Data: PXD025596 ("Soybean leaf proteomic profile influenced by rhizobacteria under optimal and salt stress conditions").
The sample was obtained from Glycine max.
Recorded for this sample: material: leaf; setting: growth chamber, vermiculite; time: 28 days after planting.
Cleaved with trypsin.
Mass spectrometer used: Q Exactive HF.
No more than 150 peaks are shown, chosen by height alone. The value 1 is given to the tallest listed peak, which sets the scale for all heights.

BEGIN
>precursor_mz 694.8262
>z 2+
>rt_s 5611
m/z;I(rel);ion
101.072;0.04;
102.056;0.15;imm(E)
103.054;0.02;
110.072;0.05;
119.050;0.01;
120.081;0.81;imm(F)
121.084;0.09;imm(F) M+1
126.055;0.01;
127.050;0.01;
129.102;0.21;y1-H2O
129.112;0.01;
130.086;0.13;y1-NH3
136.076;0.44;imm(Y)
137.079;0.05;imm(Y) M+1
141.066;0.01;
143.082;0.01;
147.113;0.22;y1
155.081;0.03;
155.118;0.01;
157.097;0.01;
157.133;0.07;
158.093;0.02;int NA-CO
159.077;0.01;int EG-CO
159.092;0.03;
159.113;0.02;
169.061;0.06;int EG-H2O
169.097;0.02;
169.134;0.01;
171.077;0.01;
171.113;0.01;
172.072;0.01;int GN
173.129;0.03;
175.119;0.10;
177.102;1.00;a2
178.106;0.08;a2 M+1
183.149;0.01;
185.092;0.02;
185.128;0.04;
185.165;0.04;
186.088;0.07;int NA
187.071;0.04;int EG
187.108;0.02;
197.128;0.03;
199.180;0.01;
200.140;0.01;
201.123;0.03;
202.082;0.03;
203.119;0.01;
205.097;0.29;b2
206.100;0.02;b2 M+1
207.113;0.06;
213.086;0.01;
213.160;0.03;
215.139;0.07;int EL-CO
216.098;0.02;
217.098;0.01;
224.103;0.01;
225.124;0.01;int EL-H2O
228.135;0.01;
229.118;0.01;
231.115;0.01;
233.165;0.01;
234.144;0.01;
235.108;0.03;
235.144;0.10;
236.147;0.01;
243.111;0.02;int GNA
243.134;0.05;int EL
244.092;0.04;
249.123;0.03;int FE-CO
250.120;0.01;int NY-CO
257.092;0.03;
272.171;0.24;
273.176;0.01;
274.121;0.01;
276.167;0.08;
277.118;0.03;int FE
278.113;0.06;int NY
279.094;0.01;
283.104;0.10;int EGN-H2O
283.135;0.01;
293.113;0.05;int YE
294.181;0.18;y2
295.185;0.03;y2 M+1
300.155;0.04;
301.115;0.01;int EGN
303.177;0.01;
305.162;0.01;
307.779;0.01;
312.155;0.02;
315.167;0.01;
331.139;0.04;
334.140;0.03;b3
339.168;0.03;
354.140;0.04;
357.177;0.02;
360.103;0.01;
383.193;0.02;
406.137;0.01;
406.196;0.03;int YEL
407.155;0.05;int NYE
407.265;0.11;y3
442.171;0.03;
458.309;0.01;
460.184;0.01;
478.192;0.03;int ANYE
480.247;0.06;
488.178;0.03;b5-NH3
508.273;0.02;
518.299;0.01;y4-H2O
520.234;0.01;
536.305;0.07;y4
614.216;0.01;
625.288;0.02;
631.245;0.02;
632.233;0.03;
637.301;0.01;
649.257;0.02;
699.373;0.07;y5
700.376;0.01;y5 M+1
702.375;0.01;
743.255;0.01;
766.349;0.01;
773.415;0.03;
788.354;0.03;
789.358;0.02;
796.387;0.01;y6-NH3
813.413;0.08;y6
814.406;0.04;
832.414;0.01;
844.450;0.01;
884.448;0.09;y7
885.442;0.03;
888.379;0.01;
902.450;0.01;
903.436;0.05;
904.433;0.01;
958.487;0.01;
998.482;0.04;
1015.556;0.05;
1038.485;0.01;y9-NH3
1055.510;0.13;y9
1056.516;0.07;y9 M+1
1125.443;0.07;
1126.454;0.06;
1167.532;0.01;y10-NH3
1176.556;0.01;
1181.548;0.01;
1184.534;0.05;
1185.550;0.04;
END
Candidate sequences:
#1 GFEGNANYELFK	99%
Modified residues: none
Chemical formula: C64H89N15O20
Precursor error: -2.1 ppm
Backbone bonds with an ion: 9 of 11
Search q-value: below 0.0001
Precursor neutral mass: 1387.638 Da
Order taken from the database: G1-F2, G4-N5
Likely also present: ALDMNAAEDAIVR (2+, m/z 694.84): y1 175.119, b2 185.128, b3 300.155, y4 458.309, y6 702.375, y7 773.415, y8 844.450